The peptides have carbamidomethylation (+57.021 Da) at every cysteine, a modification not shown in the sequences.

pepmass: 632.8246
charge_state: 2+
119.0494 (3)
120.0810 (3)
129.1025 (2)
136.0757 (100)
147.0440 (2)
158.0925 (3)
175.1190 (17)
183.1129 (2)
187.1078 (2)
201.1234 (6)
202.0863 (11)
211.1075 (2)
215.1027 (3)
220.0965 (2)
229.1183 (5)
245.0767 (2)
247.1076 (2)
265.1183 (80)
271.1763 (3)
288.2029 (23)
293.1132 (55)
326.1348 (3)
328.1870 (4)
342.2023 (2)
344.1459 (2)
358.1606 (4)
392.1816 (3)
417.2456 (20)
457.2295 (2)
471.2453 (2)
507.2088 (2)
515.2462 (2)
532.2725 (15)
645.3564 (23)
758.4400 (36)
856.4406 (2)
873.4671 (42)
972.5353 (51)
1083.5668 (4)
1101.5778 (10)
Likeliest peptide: YEVDLLDEIR (prob. 99%)
Modifications: none; Formula: C56H89N13O20; Theoretical neutral mass: 1263.6347 Da; Precursor mass error: -0.0 ppm; Bond coverage: 9 of 9; Measured neutral mass: 1263.635 Da; Order not shown by the fragments: none
Peaks accounted for: 175.12 -> y1, 288.20 -> y2, 417.25 -> y3, 532.27 -> y4, 645.36 -> y5, 758.44 -> y6, 873.47 -> y7, 972.54 -> y8, 1101.58 -> y9, 293.11 -> b2, 392.18 -> b3, 507.21 -> b4, 158.09 -> y1-17, 271.18 -> y2-17, 515.25 -> y4-17, 856.44 -> y7-17, 1083.57 -> y9-18, 265.12 -> a2, 187.11 -> int(VD-28), 201.12 -> int(EV-28), 211.11 -> int(EV-18), 215.10 -> int(VD), 229.12 -> int(EV), 245.08 -> int(DE), 326.13 -> int(EVD-18), 328.19 -> int(VDL), 342.20 -> int(DLL), 344.15 -> int(EVD), 358.16 -> int(LDE), 457.23 -> int(EVDL), 471.25 -> int(LLDE), 136.08 -> immonium Y

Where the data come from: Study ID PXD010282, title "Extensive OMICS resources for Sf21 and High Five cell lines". Organisms in this study: Spodoptera frugiperda and Trichoplusia ni. Sample conditions: strain: Sf21; material: cells; extract: tryptic peptides, high pH reversed-phase prefractionated; method: MaxQuant Andromeda peak list, HCD FTMS. The digest was prepared with trypsin. Processing: isotope clusters collapsed and converted to charge 1; other peaks left as measured.